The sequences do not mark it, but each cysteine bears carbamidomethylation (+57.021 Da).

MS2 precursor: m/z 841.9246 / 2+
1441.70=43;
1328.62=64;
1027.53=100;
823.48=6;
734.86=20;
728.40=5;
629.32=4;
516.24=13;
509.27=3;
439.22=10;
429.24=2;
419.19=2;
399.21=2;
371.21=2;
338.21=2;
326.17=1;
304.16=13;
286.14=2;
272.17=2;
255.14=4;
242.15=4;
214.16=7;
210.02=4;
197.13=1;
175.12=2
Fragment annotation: 175.12 -> y1 +R | 304.16 -> y2 +E | 419.19 -> y3 +D | 516.24 -> y4 +P | 629.32 -> y5 +L | 728.40 -> y6 +V | 1027.53 -> y9 +PAM | 1328.62 -> y12 +GDE | 1441.70 -> y13 +L | 242.15 -> b2 +QI | 338.21 -> b3-NH3 | 509.27 -> b5-H2O | 214.16 -> a2 | 286.14 -> LGD internal | 326.17 -> LPD internal | 399.21 -> PAMV internal
Peptide: QILGDEPAMVLPDER [0.99]
Formula: C72H119N19O25S
Calculated mass: 1681.8345 Da
Precursor mass error: +0.1 ppm
Matched intensity: 84%
Bonds covered: 9 of 14
Protein's organism: Chlamydomonas reinhardtii

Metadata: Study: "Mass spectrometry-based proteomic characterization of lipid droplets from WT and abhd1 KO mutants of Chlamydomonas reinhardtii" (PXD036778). The biological material was derived from Chlamydomonas reinhardtii. The peptides result from digestion with trypsin. What were the spectra measured on? Q Exactive HF.